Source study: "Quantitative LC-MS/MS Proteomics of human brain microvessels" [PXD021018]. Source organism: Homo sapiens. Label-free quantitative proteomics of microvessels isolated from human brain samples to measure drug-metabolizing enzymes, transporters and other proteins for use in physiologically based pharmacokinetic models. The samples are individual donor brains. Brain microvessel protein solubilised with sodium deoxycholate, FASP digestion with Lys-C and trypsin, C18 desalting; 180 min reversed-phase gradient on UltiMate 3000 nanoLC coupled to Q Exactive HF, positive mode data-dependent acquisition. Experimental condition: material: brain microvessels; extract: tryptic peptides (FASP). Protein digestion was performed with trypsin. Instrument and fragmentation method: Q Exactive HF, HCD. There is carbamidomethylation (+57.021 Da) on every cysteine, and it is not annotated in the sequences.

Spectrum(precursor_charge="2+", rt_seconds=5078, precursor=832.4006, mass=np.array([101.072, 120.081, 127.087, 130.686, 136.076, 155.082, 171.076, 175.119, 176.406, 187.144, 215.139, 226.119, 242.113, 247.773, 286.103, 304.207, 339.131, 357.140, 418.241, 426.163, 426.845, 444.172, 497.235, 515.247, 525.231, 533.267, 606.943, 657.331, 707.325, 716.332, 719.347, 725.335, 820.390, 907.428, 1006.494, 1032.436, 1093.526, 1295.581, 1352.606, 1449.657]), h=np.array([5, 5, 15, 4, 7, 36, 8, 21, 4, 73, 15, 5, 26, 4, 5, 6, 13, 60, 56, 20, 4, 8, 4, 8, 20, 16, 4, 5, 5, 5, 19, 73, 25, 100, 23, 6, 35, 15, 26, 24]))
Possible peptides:
#1 TLPGSDSVSTWDGSVR (0.99)
Modified residues: none; Theoretical neutral mass: 1662.7849 Da; Explained intensity: 82%; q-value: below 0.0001; Protein match: Collagen alpha-1(XVIII) chain (COL18A1, P39060); Protein's organism: Homo sapiens; Measured neutral mass: 1662.787 Da; Termini: one end was not made by the enzyme
Ions assigned:
127.087,PG-CO internal
155.082,PG internal
175.119,y1
187.144,a2
215.139,b2
242.113,PGS internal
357.140,PGSD internal
418.241,y4
444.172,PGSDS internal
533.267,y5
716.332,y14-H2O^2
719.347,y6
725.335,y14^2
820.390,y7
907.428,y8
1006.494,y9
1093.526,y10
1295.581,y12
1352.606,y13
1449.657,y14